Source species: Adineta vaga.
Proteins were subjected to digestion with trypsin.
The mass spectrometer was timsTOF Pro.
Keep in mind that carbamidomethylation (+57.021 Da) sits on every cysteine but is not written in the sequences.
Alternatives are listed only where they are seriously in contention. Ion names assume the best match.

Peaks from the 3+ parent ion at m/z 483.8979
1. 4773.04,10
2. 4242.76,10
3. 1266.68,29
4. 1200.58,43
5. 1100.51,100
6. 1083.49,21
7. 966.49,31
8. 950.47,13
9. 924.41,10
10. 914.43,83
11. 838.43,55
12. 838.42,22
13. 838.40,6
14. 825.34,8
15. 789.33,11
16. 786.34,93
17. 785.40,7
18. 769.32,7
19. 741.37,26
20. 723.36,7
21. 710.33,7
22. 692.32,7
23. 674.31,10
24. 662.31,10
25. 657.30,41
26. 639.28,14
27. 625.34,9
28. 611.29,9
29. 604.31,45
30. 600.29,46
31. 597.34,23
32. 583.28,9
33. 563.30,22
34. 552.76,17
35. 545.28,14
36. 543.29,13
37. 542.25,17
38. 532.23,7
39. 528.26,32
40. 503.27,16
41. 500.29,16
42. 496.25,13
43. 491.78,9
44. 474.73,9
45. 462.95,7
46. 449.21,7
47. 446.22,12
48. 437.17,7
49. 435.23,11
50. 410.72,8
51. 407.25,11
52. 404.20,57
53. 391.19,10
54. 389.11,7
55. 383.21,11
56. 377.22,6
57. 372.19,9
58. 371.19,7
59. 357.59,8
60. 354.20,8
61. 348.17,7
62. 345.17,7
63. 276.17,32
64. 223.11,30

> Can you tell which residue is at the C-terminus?
Arginine, i.e. R.

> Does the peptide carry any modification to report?
No, nothing to report.

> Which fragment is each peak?
m/z 223.11: a2
m/z 276.17: y2
m/z 391.19: y3
m/z 449.21: y7-NH3^2+
m/z 528.26: y4
m/z 542.25: y8-NH3^2+
m/z 543.29: internal VWKE
m/z 600.29: y9^2+
m/z 639.28: y5-H2O
m/z 657.30: y5
m/z 786.34: y6
m/z 914.43: y7
m/z 1083.49: y8-NH3
m/z 1100.51: y8

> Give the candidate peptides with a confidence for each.
SYVWKEEHDTR - confident, 99%

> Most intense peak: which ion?
At m/z 1100.51 the ion is y8, which denotes the last 8 residues (WKEEHDTR), charge 1+.